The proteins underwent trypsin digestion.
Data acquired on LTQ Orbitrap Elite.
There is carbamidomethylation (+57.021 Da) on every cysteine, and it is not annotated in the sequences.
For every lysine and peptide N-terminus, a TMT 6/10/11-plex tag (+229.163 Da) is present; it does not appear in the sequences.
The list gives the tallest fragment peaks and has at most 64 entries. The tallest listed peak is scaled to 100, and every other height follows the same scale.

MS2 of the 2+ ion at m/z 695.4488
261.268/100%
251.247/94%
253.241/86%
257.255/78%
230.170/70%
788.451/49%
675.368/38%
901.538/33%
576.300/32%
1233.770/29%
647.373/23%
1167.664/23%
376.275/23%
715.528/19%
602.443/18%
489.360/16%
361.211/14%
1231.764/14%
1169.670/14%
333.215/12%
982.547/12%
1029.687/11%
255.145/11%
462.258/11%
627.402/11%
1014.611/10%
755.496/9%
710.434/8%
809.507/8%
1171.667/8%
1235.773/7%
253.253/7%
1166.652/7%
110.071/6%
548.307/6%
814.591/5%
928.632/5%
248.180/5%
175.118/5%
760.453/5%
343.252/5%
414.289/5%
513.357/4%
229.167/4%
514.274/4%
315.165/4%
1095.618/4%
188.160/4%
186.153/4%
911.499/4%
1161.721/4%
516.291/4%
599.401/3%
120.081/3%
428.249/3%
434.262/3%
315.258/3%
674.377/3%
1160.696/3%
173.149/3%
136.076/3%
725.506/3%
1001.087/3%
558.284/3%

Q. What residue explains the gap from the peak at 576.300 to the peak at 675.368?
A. Observed difference: 99.068. Matching residue: valine (V). Residue mass: 99.068.

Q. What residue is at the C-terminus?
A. Residue: lysine (K).

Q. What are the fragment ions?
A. 376.275 is y1 | 489.360 is y2 | 602.443 is y3 | 715.528 is y4 | 814.591 is y5 | 928.632 is y6 | 1029.687 is y7 | 361.211 is b1 | 462.258 is b2 | 576.300 is b3 | 675.368 is b4 | 788.451 is b5 | 901.538 is b6 | 1014.611 is b7 | 333.215 is a1 | 434.262 is a2 | 548.307 is a3 | 647.373 is a4 | 760.453 is a5 | 315.165 is internal TNV | 428.249 is internal TNVL | 230.170 is tag ion

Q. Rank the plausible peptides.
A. MTNVLLLK
Probability correct: 0.99

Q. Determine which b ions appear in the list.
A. b1, b2, b3, b4, b5, b6 and b7.

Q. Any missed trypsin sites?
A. It has none.

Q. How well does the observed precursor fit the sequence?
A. The theoretical m/z is 695.4488, which gives an error of 0.0 ppm.